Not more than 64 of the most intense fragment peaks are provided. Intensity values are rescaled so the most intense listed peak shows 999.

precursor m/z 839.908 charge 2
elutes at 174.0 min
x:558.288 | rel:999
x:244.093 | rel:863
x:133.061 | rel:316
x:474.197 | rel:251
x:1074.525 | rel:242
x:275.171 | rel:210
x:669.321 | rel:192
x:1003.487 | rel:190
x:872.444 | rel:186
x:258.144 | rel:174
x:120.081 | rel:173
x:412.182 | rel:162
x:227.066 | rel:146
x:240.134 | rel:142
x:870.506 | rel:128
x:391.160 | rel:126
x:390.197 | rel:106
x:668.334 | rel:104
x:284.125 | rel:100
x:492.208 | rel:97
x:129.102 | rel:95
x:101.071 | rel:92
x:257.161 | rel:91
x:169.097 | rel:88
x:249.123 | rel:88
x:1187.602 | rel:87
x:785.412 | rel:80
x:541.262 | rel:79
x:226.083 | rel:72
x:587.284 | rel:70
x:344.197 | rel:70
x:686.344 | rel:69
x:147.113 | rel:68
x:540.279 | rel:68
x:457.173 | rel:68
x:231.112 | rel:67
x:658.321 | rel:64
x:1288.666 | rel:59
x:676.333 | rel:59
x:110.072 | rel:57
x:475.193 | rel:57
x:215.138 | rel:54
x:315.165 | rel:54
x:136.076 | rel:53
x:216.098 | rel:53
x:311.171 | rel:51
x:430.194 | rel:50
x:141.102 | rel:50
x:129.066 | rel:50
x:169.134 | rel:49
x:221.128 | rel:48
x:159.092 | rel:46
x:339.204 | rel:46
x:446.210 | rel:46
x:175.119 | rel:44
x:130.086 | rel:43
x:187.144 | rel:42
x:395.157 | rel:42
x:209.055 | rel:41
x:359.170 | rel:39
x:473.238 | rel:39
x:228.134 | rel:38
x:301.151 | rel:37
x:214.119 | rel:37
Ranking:
1. DQFTLAMSVQPADQK: very high
PTMs: none | Elemental formula: C72H115N19O25S | Monoisotopic mass: 1677.8032 Da | Matched intensity: 81% | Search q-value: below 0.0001 | Source protein: ABC transporter, substrate-binding protein, family 5 (L490_4417, A0ABR4RPY4) | Residues: 528-542 | Species: Bordetella bronchiseptica | Residues whose order the peaks leave open: D1-Q2, P11-A12
Peak assignments: 147.113 -> y1, 275.171 -> y2, 390.197 -> y3, 558.288 -> y5, 686.344 -> y6, 785.412 -> y7, 872.444 -> y8, 1003.487 -> y9, 1074.525 -> y10, 1187.602 -> y11, 1288.666 -> y12, 244.093 -> b2, 391.160 -> b3, 492.208 -> b4, 676.333 -> b6, 129.102 -> y1-H2O, 130.086 -> y1-NH3, 257.161 -> y2-H2O, 258.144 -> y2-NH3, 540.279 -> y5-H2O, 541.262 -> y5-NH3, 668.334 -> y6-H2O, 669.321 -> y6-NH3, 226.083 -> b2-H2O, 227.066 -> b2-NH3, 474.197 -> b4-H2O, 587.284 -> b5-H2O, 658.321 -> b6-H2O, 216.098 -> a2, 141.102 -> internal PA-CO, 169.097 -> internal PA, 187.144 -> internal TL-CO, 215.138 -> internal TL, 221.128 -> internal FT-CO, 228.134 -> internal VQ, 231.112 -> internal FT-H2O, 249.123 -> internal FT, 284.125 -> internal PAD, 315.165 -> internal SVQ, 412.182 -> internal QPAD, 446.210 -> internal MSVQ, 101.071 -> Q immonium, 120.081 -> F immonium

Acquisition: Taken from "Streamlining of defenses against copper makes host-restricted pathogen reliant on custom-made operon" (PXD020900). Material from Bordetella bronchiseptica was analysed. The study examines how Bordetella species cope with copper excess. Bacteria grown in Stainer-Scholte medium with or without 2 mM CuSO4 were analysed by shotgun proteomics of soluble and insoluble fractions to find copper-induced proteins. Sample conditions: material: cells; medium: Stainer-Scholte medium. The enzyme used for digestion was trypsin. Spectrometer: Q Exactive.